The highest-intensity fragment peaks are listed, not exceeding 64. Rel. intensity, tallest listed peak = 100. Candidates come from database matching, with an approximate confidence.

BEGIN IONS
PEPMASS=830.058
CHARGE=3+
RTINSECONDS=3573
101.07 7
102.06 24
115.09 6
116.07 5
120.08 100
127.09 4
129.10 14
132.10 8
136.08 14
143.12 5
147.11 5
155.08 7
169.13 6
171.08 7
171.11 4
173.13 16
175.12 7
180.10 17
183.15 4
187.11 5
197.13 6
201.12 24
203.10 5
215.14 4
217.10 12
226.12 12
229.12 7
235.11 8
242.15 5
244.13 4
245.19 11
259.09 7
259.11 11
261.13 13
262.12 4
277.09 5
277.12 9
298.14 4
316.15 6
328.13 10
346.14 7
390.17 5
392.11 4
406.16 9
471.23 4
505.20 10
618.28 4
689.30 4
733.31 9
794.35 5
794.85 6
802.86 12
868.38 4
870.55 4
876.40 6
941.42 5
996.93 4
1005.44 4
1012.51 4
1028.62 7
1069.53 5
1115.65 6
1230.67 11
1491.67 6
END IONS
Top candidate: IM[Oxidation]EDLDTNGDKELNFEEFSIL, 0.99
Modifications: oxidation on M2
Elemental formula: C108H166N24O41S
Calculated mass: 2487.1363 Da
Share of listed intensity explained: 42%
Cleavages seen: 11 of 20
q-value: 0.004
Observed mass: 2487.152 Da
Cleavage: one end was not made by the enzyme
Fragment ions:
102.06 → E immonium
120.08 → F immonium
132.10 → y1
197.13 → b2-CH4SO
245.19 → y2
261.13 → b2
390.17 → b3
392.11 → internal M[Oxidation]ED
406.16 → internal FEE
505.20 → b4
618.28 → b5
689.30 → b12²⁺
733.31 → b6
794.35 → b14-NH3²⁺
794.85 → b14-NH3²⁺ iso1
802.86 → b14²⁺
876.40 → b15²⁺
996.93 → b17-NH3²⁺
1005.44 → b17²⁺

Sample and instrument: Large felid subfossils from the Japanese Archipelago, long assumed to be tigers, were examined by ancient DNA, palaeoproteomics and radiocarbon dating to resolve their identity. Palaeoproteomics checked ancient bone peptides for lion- or tiger-diagnostic variants, using reference proteomes generated from bones of a modern museum lion and tiger; these runs are the modern reference specimens. Conditions of this sample: organism: Panthera tigris; material: bone; setting: modern museum specimen; extract: ammonium bicarbonate extraction, trypsin digestion. The proteins had been digested by trypsin. Fragmentation: HCD; instrument: Orbitrap Exploris 480.